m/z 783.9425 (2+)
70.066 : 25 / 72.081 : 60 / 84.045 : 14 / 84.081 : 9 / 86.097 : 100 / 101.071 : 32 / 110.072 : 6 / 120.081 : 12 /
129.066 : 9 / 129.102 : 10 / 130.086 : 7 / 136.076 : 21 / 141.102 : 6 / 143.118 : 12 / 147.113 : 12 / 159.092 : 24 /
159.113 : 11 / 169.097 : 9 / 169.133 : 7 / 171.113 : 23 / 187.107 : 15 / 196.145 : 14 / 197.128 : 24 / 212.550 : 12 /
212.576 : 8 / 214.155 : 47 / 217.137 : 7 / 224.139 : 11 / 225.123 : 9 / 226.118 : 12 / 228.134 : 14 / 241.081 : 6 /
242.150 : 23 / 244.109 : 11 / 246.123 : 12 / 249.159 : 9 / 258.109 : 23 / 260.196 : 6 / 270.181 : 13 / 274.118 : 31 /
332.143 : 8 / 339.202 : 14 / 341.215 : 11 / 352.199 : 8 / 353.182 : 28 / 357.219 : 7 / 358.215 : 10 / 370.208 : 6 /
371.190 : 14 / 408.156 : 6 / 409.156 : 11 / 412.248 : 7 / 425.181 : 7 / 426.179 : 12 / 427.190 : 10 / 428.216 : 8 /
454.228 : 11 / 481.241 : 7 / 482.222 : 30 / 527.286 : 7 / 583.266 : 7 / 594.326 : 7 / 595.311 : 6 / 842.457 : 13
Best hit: QIQELIPQIDELK - fairly confident, 90%
Modified residues: none; Formula: C70H119N17O23; Mass error: +2.5 ppm; Observed mass: 1565.870 Da
Annotated peaks: imm. P = 70.066; imm. E-H2O = 84.045; imm. K-NH3 = 84.081; imm. L/I = 86.097; a_1 = 101.071; y_1-H2O = 129.102; y_1-NH3 = 130.086; y_1 = 147.113; a_2 = 214.155; b_2-H2O = 224.139; b_2-NH3 = 225.123; b_2 = 242.150; y_2 = 260.196; internal-IPQ = 339.202; b_3-H2O = 352.199; b_3-NH3 = 353.182; b_3 = 370.208; internal-IQE = 371.190; internal-PQID = 454.228; b_4-H2O = 481.241; b_4-NH3 = 482.222; b_5-H2O = 594.326; b_5-NH3 = 595.311; y_7 = 842.457

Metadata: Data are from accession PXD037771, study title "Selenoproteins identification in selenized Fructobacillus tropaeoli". Sample origin: Fructobacillus tropaeoli. The proteins had been digested by trypsin. These are HCD spectra acquired on Q Exactive HF.